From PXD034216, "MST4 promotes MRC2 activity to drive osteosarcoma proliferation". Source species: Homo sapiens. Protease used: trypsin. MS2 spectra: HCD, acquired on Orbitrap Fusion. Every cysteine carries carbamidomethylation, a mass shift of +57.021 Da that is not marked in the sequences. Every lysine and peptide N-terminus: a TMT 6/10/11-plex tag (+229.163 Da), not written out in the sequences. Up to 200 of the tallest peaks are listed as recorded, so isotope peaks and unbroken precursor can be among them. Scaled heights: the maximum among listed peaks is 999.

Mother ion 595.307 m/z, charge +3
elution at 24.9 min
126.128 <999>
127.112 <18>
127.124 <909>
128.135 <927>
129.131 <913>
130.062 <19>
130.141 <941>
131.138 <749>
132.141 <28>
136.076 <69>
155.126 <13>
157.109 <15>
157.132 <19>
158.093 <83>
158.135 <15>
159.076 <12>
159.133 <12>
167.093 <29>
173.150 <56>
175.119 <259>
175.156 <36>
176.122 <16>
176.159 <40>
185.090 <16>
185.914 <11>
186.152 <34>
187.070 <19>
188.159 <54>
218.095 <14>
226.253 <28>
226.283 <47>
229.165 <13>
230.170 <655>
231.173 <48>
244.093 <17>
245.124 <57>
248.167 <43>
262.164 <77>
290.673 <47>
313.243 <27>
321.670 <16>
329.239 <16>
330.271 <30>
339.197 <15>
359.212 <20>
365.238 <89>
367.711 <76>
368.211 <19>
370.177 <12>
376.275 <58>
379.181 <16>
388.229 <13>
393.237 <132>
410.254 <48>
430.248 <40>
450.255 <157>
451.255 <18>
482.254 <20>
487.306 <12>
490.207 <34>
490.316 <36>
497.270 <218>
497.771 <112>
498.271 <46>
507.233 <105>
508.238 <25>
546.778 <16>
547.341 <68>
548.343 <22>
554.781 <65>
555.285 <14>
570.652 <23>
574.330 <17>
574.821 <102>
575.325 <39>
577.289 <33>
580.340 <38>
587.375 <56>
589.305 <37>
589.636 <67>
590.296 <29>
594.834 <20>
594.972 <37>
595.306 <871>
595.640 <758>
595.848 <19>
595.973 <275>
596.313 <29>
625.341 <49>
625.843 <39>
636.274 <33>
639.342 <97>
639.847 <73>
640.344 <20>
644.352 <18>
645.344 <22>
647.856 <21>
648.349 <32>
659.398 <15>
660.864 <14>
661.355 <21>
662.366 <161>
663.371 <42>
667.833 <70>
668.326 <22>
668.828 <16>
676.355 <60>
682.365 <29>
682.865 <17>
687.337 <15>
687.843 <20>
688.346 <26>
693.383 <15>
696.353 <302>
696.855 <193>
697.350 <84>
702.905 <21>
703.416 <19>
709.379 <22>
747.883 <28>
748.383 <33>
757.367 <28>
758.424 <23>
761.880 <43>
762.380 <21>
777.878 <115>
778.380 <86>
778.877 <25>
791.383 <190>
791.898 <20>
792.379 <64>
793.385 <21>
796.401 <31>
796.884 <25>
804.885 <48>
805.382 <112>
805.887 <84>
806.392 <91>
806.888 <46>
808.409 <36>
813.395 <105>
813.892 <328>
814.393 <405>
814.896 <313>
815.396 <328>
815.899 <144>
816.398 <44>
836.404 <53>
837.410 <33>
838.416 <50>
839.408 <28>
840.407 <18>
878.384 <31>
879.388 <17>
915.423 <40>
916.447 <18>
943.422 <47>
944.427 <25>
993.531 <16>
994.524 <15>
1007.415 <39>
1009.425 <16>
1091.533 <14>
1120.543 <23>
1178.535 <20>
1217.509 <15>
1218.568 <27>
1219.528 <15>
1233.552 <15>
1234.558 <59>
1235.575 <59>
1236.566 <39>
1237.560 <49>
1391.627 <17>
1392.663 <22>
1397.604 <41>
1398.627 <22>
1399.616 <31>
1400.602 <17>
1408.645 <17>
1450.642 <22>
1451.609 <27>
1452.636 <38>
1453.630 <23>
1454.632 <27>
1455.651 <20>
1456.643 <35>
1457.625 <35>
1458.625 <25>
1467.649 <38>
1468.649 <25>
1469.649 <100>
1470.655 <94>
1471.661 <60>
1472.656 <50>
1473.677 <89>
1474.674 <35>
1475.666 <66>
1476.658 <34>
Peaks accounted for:
175.119 → y1 +R
507.233 → y4 +NMS
636.274 → y5 +E
993.531 → y6 +K
497.270 → y6++
554.781 → y7++ +D
667.833 → y9++ +PE
393.237 → b1 +Y
450.255 → b2 +G
676.355 → b4 +PE
791.383 → b5 +D
574.821 → b6++ +K
639.342 → b7++ +E
696.353 → b8++ +N
761.880 → b9++ +M
157.109 → y1-H2O
158.093 → y1-NH3
245.124 → y2-NH3
490.207 → y4-NH3
1091.533 → y7-NH3
687.337 → y10-H2O++
687.843 → b8-NH3++
796.401 → b10-H2O++
796.884 → b10-NH3++
365.238 → a1
589.305 → parent-H2O+++
589.636 → parent-NH3+++
595.306 → parent+++
136.076 → Y immonium
230.170 → tag ion
126.128 → reporter ion
127.124 → reporter ion
128.135 → reporter ion
129.131 → reporter ion
130.141 → reporter ion
131.138 → reporter ion
132.141 → reporter ion 13C
176.122 → y1 13C
231.173 → tag ion 13C
451.255 → b2 13C
497.771 → y6++ 13C
498.271 → y6++ 13C2
508.238 → y4 13C
555.285 → y7++ 13C
575.325 → b6++ 13C
595.640 → parent+++ 13C
595.973 → parent+++ 13C2
596.313 → parent+++ 13C3
639.847 → b7++ 13C
640.344 → b7++ 13C2
688.346 → b8-NH3++ 13C
696.855 → b8++ 13C
762.380 → b9++ 13C
Leading candidate: YGPEDKENMSR
Est. probability: 0.99
Next best: none
Mods: only the fixed ones; Elemental formula: C70[13C]8H124N18[15N]2O25S; Theoretical neutral mass: 1782.8976 Da; Share of listed intensity explained: 63%; Cleavages seen: 9 of 10; Protein: Bis(5'-adenosyl)-triphosphatase ENPP4 (ENPP4, Q9Y6X5); Location: 195-205; Taxon: Homo sapiens; Observed mass: 1782.899 Da